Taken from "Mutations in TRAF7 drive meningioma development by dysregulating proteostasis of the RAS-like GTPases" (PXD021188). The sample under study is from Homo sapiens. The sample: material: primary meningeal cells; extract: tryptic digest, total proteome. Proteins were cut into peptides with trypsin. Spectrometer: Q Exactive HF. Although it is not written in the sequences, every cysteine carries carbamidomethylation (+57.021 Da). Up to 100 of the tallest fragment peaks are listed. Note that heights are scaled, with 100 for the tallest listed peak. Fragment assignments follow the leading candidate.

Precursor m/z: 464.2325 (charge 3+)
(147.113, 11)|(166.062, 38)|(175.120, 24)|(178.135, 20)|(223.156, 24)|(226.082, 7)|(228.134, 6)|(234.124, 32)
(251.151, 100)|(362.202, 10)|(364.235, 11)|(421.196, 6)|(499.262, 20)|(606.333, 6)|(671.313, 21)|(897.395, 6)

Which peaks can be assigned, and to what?
| m/z | ion |
|---|---|
| 147.113 | y1 |
| 362.202 | y3 |
| 499.262 | y4 |
| 671.313 | y6 |
| 251.151 | b2 |
| 364.235 | b3 |
| 606.333 | b5 |
| 223.156 | a2 |
| 228.134 | int. LN |

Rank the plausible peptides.
- LHLNQNGDHNTK	near certain, 99%

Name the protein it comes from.
COMM domain-containing protein 2 (COMMD2, Q86X83), residues 152 to 163.

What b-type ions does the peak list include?
b2, b3 and b5.

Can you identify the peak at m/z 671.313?
Peak at m/z 671.313, assigned y6: the last 6 residues (GDHNTK), charge 1+.